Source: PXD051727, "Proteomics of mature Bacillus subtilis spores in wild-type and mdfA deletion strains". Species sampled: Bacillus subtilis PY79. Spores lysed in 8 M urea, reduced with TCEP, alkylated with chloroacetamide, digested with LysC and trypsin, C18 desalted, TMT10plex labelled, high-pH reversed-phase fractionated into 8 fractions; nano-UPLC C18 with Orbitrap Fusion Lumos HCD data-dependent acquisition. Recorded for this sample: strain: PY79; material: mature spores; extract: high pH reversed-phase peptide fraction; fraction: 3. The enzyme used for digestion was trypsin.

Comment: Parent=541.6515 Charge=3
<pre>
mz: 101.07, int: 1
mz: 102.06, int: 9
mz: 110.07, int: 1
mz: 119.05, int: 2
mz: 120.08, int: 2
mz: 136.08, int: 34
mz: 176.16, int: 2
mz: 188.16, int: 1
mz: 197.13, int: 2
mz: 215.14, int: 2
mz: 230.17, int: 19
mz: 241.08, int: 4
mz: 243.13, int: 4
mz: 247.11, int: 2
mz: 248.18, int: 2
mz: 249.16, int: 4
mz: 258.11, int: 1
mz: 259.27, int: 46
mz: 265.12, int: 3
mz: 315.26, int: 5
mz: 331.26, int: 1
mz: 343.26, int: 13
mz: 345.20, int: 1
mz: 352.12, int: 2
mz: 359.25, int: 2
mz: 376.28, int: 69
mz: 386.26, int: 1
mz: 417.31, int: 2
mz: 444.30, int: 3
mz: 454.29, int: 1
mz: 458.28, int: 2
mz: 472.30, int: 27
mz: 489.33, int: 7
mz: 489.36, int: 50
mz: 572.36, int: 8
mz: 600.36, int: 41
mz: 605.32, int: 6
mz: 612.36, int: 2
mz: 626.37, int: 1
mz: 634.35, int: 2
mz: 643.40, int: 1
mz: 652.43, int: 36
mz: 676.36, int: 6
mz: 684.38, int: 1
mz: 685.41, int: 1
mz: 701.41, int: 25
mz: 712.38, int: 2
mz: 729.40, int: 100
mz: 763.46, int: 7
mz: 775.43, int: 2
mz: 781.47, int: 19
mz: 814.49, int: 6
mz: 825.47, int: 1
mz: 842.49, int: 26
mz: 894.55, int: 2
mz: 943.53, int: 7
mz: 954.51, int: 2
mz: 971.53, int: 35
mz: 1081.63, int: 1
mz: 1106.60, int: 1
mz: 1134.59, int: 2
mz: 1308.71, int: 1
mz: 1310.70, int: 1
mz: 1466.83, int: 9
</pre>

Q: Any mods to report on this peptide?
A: Yes, modified as follows: a TMT 6/10/11-plex tag on the N-terminus and a TMT 6/10/11-plex tag on K9.

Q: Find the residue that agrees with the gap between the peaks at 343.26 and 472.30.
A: The gap amounts to 129.04; the matching residue is glutamate (E) at residue mass 129.04.

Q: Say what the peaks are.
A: 729.40 is b4, 376.28 is y1, 489.36 is y2, 600.36 is b3, 652.43 is y3, 971.53 is b6, 136.08 is immonium Y, 472.30 is b2, 842.49 is b5, 701.41 is a4, 230.17 is tag ion, 781.47 is y4, 343.26 is b1, 102.06 is immonium E, 572.36 is a3, 943.53 is a6, 763.46 is y4-18, 814.49 is a5, 315.26 is a1, 243.13 is int. EL, 444.30 is a2, 712.38 is b4-17, 215.14 is int. EL-28, 894.55 is y5, 1134.59 is b7, 359.25 is y1-17, 954.51 is b6-17, 1106.60 is a7, 454.29 is b2-18, 101.07 is immonium Q, 258.11 is int. EQ

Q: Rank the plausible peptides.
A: {"[+229.1629]-LEQELEYLK[+229.1629]": "99%"}